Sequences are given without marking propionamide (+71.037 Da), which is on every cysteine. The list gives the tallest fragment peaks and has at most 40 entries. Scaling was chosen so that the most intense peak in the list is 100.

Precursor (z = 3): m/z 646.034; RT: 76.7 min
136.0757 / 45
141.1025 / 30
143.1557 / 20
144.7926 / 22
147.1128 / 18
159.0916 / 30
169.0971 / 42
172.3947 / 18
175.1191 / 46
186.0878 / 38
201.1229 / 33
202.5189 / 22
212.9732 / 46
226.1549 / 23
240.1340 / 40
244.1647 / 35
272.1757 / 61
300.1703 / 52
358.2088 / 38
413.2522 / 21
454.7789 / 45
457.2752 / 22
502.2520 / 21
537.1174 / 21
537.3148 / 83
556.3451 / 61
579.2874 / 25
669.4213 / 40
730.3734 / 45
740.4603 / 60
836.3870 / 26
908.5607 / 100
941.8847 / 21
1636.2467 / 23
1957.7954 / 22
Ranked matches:
  WLISTELGQPAAIVVNPK [99%]
Modified residues: none
Chemical formula: C90H146N22O25
Explained intensity: 64%
Backbone bonds with an ion: 11 of 17
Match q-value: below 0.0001
Taxon: Bos taurus
Stretches of unproven order: W1-L2, S4-E6, L7-Q9, P10-A11
Assignments: 141.1025: int(PA-28); 147.1128: y1; 159.0916: imm(W); 169.0971: int(PA); 186.0878: int(GQ); 201.1229: int(IS); 226.1549: y2-18; 240.1340: int(PAA); 244.1647: y2; 272.1757: a2; 300.1703: b2; 358.2088: y3; 413.2522: b3; 454.7789: y9(2+); 457.2752: y4; 556.3451: y5; 669.4213: y6; 730.3734: b6; 740.4603: y7; 908.5607: y9

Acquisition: Sample species: Bos taurus. Conditions of this sample: strain: German Holstein; material: kidney cortex and medulla; medium: total mixed ration, 15% crude protein. enzyme=trypsin. Tandem mass spectra were obtained on Q Exactive HF.